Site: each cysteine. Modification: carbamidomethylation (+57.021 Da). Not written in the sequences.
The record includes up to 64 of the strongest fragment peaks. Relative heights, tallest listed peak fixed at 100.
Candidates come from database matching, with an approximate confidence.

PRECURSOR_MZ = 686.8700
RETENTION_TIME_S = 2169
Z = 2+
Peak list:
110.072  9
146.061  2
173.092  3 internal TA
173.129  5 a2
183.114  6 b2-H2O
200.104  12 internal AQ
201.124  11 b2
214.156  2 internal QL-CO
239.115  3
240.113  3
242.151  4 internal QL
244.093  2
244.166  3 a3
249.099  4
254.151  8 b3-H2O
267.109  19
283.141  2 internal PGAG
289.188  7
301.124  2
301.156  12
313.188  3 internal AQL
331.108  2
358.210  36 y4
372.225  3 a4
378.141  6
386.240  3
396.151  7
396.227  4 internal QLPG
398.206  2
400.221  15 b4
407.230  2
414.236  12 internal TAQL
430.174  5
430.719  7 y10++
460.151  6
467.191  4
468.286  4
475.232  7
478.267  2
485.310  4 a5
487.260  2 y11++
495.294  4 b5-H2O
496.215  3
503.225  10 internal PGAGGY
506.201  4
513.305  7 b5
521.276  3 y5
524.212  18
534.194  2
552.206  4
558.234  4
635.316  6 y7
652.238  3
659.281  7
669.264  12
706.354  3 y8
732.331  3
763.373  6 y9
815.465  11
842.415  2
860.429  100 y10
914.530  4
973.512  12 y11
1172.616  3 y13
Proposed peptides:
* VTAQLPGAGGYPGGK [0.99]
Modifications: none
Chemical formula: C61H97N17O19
Calculated mass: 1371.7147 Da
Explained intensity: 61%
Bond coverage: 8 of 14
Protein match: Meiotic recombination protein DMC1/LIM15 homolog (DMC1, Q14565)
Observed mass: 1371.725 Da
Order not fixed by the main ion series: V1-T2, A3-Q4, P12-K15

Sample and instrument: organism=Homo sapiens. The fragmentation method was HCD.